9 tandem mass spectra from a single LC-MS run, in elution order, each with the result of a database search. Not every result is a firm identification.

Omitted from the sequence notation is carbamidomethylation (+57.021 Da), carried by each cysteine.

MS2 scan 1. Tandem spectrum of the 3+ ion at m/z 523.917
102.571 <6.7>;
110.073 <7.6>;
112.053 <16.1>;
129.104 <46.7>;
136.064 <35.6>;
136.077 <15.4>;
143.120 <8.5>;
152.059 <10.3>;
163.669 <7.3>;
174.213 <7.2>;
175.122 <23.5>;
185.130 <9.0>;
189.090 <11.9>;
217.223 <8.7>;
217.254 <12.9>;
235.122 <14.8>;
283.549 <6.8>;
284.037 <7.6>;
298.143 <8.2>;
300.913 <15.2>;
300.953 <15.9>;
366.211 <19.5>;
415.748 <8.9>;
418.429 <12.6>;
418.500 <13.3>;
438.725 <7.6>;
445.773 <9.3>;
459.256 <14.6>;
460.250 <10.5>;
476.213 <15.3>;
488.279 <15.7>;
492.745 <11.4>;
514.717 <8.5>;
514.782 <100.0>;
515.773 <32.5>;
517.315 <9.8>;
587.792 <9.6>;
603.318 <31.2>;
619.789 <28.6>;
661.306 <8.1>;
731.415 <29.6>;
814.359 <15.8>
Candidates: unidentified
Neutral mass: 1568.729 Da

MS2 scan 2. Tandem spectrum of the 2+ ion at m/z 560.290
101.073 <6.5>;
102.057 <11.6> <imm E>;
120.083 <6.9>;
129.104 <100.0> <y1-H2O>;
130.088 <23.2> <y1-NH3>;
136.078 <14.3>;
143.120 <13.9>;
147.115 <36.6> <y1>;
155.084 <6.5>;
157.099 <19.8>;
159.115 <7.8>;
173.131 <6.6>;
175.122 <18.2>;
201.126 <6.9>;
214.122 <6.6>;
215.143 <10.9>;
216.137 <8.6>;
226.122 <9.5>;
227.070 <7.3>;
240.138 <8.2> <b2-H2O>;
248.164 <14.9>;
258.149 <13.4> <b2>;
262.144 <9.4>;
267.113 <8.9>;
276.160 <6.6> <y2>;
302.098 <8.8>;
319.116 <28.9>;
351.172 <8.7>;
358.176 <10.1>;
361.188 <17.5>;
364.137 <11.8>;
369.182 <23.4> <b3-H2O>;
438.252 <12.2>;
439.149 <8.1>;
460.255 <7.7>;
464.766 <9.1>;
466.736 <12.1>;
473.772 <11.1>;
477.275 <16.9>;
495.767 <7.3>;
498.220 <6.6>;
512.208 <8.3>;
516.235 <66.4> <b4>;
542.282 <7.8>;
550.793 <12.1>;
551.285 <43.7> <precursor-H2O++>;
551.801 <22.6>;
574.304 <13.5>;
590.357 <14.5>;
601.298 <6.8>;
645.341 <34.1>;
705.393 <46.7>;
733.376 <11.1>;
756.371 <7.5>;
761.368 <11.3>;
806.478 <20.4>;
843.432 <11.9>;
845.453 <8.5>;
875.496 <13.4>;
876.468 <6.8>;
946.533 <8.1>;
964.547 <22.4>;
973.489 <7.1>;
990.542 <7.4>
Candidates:
1) KEEEEKAEK | 75%
Neutral mass: 1118.565 Da

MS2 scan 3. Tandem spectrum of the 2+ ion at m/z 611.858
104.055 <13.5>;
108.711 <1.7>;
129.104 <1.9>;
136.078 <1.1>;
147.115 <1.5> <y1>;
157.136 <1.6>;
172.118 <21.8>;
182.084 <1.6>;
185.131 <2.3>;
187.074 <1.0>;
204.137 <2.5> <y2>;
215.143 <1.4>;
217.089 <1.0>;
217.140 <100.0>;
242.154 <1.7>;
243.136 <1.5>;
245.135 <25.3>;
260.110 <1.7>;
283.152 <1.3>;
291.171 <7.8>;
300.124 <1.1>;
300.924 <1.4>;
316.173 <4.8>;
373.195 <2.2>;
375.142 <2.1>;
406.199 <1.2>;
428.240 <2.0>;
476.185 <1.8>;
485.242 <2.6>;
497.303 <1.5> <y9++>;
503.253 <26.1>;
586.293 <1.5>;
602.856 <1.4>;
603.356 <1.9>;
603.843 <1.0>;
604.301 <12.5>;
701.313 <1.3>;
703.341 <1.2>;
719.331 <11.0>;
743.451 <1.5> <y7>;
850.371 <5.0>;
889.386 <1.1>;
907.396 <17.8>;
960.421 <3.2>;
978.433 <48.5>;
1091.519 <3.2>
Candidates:
1) QTHLLNAIQGK | 50%
Neutral mass: 1221.701 Da

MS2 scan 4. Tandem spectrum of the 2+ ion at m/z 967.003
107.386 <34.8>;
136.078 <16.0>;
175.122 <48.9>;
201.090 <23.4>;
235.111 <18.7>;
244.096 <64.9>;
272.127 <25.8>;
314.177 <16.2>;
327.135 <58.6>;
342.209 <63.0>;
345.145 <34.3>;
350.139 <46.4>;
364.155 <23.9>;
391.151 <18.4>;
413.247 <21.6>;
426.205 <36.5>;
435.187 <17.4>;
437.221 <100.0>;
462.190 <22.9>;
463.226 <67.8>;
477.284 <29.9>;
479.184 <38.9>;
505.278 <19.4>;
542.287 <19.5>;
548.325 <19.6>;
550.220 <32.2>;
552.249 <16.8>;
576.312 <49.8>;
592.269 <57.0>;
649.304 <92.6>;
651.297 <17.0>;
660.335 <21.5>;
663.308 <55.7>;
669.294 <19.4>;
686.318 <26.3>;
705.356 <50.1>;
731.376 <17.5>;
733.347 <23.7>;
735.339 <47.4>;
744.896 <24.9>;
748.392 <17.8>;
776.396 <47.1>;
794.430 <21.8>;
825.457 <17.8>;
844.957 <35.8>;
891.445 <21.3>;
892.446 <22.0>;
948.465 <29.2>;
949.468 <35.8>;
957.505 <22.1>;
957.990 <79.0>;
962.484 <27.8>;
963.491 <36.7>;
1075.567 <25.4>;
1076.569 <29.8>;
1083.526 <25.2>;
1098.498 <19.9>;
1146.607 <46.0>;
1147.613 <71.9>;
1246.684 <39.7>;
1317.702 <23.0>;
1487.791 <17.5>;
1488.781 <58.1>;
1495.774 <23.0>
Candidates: no peptide assigned
Neutral mass: 1931.991 Da

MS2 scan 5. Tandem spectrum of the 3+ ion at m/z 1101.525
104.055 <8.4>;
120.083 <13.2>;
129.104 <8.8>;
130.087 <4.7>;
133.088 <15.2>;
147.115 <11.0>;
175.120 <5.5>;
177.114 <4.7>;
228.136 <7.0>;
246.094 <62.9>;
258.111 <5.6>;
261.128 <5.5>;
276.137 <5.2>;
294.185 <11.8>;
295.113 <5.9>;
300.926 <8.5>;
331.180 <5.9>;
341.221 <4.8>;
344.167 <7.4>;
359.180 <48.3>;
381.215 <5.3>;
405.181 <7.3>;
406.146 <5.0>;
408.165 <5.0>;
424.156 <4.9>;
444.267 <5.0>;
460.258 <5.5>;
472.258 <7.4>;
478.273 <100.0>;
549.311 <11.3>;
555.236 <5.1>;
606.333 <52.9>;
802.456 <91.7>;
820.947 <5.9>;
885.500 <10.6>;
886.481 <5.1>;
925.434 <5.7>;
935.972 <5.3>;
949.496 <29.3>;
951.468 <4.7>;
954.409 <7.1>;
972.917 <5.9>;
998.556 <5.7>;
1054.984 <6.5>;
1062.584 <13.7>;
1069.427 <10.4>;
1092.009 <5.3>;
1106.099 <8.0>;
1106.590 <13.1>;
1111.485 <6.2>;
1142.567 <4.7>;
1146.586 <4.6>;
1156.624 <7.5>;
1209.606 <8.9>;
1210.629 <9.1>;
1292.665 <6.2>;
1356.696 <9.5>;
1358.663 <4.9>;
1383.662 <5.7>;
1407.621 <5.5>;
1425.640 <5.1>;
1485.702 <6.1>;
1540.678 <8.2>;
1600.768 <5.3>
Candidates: not identified
Neutral mass: 3301.553 Da

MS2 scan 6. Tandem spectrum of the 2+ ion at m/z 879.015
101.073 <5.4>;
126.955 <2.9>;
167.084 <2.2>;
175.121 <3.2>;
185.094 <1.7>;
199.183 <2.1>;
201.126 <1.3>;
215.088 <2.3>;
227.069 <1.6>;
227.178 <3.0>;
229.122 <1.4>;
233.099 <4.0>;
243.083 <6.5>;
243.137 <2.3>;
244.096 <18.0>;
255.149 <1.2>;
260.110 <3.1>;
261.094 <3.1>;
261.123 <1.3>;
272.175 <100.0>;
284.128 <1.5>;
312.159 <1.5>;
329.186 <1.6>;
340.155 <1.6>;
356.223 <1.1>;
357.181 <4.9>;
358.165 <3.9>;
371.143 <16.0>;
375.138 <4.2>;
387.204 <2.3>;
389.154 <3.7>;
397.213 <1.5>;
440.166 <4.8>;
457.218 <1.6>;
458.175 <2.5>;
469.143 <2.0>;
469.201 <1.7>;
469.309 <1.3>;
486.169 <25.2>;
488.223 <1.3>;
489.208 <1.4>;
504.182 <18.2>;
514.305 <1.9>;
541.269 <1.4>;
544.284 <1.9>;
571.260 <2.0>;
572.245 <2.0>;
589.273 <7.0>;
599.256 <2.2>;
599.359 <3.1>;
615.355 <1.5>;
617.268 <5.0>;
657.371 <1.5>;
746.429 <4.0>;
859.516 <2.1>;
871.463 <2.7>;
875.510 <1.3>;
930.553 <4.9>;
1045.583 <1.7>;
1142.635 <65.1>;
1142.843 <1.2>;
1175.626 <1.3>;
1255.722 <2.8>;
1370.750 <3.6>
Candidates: not identified
Neutral mass: 1756.015 Da

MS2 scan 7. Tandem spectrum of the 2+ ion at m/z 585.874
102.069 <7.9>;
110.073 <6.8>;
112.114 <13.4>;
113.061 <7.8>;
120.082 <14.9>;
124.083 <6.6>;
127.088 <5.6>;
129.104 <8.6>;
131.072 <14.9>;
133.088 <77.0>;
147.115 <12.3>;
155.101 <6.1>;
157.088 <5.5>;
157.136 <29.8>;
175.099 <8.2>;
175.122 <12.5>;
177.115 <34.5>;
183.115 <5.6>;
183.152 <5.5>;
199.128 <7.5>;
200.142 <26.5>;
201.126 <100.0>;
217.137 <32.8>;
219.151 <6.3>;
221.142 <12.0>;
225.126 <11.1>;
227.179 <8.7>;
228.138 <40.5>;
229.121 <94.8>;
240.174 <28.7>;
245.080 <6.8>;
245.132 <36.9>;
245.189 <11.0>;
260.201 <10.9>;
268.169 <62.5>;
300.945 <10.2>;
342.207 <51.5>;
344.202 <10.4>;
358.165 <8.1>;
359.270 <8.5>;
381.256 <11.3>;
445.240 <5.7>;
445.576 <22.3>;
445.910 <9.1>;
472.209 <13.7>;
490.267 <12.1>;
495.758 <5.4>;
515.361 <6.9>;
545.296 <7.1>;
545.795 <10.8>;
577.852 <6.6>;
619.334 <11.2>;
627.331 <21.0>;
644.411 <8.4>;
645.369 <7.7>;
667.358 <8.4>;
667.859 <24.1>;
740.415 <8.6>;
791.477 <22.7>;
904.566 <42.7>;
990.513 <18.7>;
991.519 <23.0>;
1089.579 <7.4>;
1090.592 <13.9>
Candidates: unidentified
Neutral mass: 1169.733 Da

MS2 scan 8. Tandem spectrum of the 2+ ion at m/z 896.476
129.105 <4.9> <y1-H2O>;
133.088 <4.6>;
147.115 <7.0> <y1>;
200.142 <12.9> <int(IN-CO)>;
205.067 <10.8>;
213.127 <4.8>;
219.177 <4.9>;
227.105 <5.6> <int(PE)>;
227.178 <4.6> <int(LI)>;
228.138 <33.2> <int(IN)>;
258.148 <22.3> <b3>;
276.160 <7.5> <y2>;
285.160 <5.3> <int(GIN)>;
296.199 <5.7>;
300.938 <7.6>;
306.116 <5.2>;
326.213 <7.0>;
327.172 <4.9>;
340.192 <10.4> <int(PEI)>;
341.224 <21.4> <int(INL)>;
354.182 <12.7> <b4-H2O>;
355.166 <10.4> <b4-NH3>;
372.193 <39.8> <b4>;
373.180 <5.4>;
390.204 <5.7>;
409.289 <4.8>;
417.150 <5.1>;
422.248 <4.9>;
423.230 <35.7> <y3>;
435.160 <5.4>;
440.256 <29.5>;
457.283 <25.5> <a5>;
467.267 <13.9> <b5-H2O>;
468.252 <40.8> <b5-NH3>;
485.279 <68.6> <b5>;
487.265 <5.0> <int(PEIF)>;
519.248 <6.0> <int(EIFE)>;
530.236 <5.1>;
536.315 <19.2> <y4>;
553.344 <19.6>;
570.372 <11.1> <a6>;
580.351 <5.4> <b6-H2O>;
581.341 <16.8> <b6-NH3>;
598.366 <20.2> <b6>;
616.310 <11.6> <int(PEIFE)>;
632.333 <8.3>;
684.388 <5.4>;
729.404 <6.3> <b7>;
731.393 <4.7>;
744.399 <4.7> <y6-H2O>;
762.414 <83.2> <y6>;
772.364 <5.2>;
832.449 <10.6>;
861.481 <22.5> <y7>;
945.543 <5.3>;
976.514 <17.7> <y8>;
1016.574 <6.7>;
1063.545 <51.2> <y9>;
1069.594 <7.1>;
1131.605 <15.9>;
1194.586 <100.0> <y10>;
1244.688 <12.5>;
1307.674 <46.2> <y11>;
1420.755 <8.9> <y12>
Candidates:
1) SGINLIMSDVPEIFEK | 99%
Matched intensity: 79%
Protein match: hydroxyethylthiazole kinase (BTBSAS_10272, A0A2X0RWJ1)
Neutral mass: 1790.937 Da

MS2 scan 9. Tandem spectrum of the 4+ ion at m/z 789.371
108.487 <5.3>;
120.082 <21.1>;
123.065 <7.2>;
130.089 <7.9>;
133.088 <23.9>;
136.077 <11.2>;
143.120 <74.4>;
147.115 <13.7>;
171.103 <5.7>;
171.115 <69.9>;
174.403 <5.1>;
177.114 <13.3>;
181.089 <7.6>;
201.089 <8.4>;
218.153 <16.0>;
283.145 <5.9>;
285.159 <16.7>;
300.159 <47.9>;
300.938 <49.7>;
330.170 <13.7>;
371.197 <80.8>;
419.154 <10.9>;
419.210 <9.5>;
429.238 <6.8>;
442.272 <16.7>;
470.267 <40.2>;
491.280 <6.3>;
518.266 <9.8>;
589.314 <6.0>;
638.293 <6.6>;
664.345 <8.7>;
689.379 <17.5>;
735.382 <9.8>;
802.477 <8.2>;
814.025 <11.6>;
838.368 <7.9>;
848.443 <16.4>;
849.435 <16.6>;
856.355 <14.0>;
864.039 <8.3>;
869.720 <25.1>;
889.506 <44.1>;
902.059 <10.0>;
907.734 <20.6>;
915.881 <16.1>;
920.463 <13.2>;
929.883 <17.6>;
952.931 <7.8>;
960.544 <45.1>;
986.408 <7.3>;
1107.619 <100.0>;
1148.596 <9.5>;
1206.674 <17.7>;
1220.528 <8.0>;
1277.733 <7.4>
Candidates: no confident match
Neutral mass: 3153.455 Da

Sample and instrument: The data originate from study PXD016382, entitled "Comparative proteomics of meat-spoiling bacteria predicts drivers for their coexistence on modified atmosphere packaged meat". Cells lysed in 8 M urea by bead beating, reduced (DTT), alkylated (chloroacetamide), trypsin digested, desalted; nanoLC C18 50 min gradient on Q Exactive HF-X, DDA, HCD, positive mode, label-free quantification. The sample: material: bacterial cells; medium: meat simulation medium; time: exponential growth phase. Enzyme: trypsin. Spectra were recorded on Q Exactive HF-X using HCD fragmentation.